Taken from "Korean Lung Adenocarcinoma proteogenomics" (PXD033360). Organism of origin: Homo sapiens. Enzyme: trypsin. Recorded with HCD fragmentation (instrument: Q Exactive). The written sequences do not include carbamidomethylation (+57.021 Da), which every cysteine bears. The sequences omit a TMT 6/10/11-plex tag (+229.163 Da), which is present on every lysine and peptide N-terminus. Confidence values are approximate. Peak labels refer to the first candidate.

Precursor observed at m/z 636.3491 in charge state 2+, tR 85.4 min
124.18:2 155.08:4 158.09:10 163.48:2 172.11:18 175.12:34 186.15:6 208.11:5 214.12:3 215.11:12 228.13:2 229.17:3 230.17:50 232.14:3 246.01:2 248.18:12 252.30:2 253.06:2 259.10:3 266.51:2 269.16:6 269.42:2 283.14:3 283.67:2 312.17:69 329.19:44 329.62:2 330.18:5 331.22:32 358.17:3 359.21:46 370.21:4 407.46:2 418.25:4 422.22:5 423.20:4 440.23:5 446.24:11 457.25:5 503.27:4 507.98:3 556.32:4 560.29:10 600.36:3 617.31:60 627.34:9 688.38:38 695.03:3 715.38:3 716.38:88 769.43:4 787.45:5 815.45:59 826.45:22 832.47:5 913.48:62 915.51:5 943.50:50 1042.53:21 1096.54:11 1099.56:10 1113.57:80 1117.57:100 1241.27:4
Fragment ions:
y(1) +R	175.12
y(2) +G	232.14
y(3) +P	329.19
y(4) +Q	457.25
y(5) +V	556.32
y(8) +GGV	769.43
y(9) +G	826.45
y(10) +S	913.48
b(1) +E	359.21
b(2) +S	446.24
b(3) +G	503.27
b(4) +G	560.29
b(5) +G	617.31
b(6) +V	716.38
b(7) +V	815.45
b(8) +Q	943.50
y(1)-17	158.09
y(2)-17	215.11
y(3)-17	312.17
y(4)-17	440.23
a(1)	331.22
a(2)	418.25
a(6)	688.38
a(7)	787.45
a(8)	915.51
precursor-18^2	627.34
internal PG	155.08
internal GGV	214.12
internal VQ	228.13
internal SGGG	259.10
internal QPG	283.14
intact tag	230.17
Peptide call: ESGGGVVQPGR
Estimated probability: 99%
Precursor mass error: +0.3 ppm
Intensity explained: 70%
Observed mass: 1270.684 Da
Cleavage: one end was not made by the enzyme
Residues whose order the peaks leave open: none